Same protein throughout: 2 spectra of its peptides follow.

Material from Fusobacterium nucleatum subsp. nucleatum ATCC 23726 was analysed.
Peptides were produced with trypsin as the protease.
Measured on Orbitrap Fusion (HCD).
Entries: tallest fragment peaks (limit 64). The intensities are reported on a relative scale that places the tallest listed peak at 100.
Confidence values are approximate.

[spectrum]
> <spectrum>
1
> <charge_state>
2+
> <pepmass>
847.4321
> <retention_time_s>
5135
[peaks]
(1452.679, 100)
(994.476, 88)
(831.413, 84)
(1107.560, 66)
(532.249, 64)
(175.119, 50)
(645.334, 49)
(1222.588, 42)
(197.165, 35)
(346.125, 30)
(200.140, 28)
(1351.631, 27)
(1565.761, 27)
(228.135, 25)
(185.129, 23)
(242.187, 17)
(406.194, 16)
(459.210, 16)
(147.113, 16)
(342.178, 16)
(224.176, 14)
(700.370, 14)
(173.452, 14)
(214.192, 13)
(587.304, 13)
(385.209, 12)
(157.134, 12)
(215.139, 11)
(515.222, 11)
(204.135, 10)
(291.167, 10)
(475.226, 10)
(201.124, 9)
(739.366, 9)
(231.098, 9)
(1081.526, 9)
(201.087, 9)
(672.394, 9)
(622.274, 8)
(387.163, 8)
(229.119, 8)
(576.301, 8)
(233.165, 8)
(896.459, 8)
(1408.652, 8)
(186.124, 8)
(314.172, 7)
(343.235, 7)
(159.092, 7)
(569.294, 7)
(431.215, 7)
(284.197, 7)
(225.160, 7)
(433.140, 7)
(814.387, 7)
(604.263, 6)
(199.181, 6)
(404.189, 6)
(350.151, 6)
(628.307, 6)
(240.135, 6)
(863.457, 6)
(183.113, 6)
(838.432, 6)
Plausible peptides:
1. KITEDLYWIGANDR [0.99]
Peak identities:
mz,ion
1452.68,y12
994.48,y8
831.41,y7
1107.56,y9
532.25,y5
175.12,y1
645.33,y6
1222.59,y10
346.13,int TED
1351.63,y11
1565.76,y13
242.19,b2
459.21,int ITED
224.18,b2-H2O
214.19,a2
587.30,b5
215.14,int IT
515.22,y5-NH3
475.23,y4
201.12,int DL-CO
231.10,int TE
387.16,y3-NH3
229.12,int DL
343.24,b3
159.09,Imm-W
569.29,b5-H2O
225.16,b2-NH3
814.39,y7-NH3
404.19,y3
350.15,int YW
628.31,y6-NH3
863.46,b7
838.43,precursor-H2O 2+

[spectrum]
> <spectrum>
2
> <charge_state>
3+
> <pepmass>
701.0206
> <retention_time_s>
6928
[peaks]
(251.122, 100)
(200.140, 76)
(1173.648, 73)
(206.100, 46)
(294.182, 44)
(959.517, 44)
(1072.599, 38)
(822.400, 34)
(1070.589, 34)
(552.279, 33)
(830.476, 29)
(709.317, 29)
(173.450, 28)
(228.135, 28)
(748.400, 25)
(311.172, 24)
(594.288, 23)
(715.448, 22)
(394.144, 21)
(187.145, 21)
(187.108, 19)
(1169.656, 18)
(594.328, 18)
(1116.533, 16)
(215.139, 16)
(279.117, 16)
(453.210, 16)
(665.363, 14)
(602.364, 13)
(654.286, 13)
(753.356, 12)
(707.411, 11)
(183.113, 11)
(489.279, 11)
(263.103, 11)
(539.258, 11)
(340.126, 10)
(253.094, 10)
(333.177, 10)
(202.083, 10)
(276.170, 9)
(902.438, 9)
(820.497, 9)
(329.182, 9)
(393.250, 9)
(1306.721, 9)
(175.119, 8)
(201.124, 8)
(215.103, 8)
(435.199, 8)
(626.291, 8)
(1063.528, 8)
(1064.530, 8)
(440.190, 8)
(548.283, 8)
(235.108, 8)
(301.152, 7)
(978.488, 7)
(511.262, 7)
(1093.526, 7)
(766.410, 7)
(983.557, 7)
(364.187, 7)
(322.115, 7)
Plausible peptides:
1. MFDVSNTHVSYLISNVFK [0.99]
Peak identities:
mz,ion
251.12,a2
294.18,y2
1070.59,y9
394.14,b3
1169.66,y10
594.33,y5
279.12,b2
707.41,y6
276.17,y2-H2O
820.50,y7
393.25,y3
1306.72,y11
440.19,int SNTH
301.15,int VSN
983.56,y8
364.19,int SYL
Apparently also in the isolation window: DHSIVITLEDGVLDGGFGEK, charge 3, m/z 701.02; its peaks: b2 253.09, y3 333.18, b3 340.13, b4 453.21, b5 552.28, y6 594.29, b6 665.36, y7 709.32, b7 766.41, y8 822.40, y10 978.49, y11 1093.53

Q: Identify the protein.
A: Metallo-beta-lactamase domain protein (HMPREF0397_1186, D5RDA1).

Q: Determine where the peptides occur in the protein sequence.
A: KITEDLYWIGANDR (6-19), MFDVSNTHVSYLISNVFK (291-308).

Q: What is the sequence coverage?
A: 8% of the protein: 32 of 405 residues.